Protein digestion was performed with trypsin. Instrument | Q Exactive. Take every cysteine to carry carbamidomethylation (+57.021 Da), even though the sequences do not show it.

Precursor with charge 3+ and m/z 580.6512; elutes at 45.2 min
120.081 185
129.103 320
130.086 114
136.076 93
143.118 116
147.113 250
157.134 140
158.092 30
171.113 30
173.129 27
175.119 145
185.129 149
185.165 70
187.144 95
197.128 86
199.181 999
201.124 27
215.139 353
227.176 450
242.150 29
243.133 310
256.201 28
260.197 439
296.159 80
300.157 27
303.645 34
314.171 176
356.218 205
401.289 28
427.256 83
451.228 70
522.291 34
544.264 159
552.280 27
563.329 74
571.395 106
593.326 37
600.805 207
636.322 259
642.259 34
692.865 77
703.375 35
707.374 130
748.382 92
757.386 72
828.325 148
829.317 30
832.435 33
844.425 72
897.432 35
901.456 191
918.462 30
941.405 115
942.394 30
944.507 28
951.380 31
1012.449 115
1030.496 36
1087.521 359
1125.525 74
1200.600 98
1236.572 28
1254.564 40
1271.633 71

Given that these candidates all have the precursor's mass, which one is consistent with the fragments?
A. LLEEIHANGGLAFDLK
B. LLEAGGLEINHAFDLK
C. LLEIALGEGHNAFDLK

C
Matches among the b and y ions: 8 for A, 10 for B and 19 for C.

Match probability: 99%
What each peak is:
- 120.081: imm F
- 129.103: y1-18
- 130.086: y1-17
- 143.118: int(LG-28)
- 147.113: y1
- 157.134: int(IA-28)
- 171.113: int(LG)
- 185.129: int(IA)
- 199.181: a2
- 215.139: int(LE-28)
- 227.176: b2
- 242.150: int(ALG)
- 243.133: int(LE)
- 260.197: y2
- 296.159: int(EIA-18)
- 300.157: int(LGE)
- 314.171: int(EIA)
- 356.218: b3
- 427.256: int(LEIA)
- 451.228: y8(2+)
- 522.291: y4
- 544.264: y10(2+)
- 593.326: y5
- 600.805: y11(2+)
- 636.322: y12(2+)
- 692.865: y13(2+)
- 707.374: y6
- 748.382: y14-18(2+)
- 757.386: y14(2+)
- 844.425: y7
- 901.456: y8
- 1030.496: y9
- 1087.521: y10
- 1200.600: y11
- 1271.633: y12